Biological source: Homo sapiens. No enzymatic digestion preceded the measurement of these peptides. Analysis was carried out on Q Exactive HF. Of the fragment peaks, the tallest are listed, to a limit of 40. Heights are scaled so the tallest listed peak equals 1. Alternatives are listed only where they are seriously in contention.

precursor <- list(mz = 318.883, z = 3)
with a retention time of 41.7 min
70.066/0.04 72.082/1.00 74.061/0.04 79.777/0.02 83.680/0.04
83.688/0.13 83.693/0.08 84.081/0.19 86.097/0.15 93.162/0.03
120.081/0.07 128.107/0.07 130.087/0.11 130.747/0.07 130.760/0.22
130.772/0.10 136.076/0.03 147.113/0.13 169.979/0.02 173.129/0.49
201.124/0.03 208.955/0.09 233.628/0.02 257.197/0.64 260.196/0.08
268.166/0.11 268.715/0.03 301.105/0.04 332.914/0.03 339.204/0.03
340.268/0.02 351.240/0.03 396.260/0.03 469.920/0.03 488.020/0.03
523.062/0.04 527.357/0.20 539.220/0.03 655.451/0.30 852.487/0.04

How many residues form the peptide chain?
9 amino acid residues.

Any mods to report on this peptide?
No.

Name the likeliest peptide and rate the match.
VTVKGPILK
Confidence in the match: 99%

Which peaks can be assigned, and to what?
immonium V 72.082; a2 173.129; y6 655.451; y5 527.357; immonium K-NH3 84.081; immonium L/I 86.097; y1 147.113; internal-GPI 268.166; y1-NH3 130.087; y2 260.196; y1^2 74.061; immonium P 70.066; b2 201.124; internal-KGPI 396.260